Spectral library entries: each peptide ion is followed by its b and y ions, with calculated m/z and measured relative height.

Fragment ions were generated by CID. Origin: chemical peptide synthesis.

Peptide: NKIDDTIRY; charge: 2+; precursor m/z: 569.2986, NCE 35
(243.145 24) [b2] (293.645 2) [b5²⁺] (338.182 16) [y2] (356.229 34) [b3] (451.266 4) [y3] (471.256 12) [b4] (478.762 26) [b8²⁺] (512.277 19) [y8²⁺] (552.314 64) [y4] (586.283 17) [b5]
(667.341 22) [y5] (687.331 1) [b6] (782.368 95) [y6] (800.415 3) [b7] (895.452 100) [y7]

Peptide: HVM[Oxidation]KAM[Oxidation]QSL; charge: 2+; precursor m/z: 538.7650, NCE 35
(237.135 94) [b2] (347.193 50) [y3] (365.672 6) [b6²⁺] (384.170 19) [b3] (429.702 38) [b7²⁺] (470.236 53) [y8²⁺] (473.218 94) [b8²⁺] (494.228 31) [y4] (512.265 22) [b4] (565.265 41) [y5]
(583.302 3) [b5] (693.360 25) [y6] (730.337 31) [b6] (840.395 100) [y7] (858.396 9) [b7] (939.464 66) [y8]

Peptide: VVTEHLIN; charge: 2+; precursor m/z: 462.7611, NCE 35
(133.061 7) [y1] (199.144 24) [b2] (246.145 5) [y2] (300.192 2) [b3] (359.229 1) [y3] (363.693 5) [y6²⁺] (396.734 8) [b7²⁺] (413.227 1) [y7²⁺] (429.234 2) [b4] (496.288 3) [y4]
(566.293 3) [b5] (625.330 3) [y5] (679.377 10) [b6] (726.378 83) [y6] (792.461 100) [b7] (825.446 2) [y7]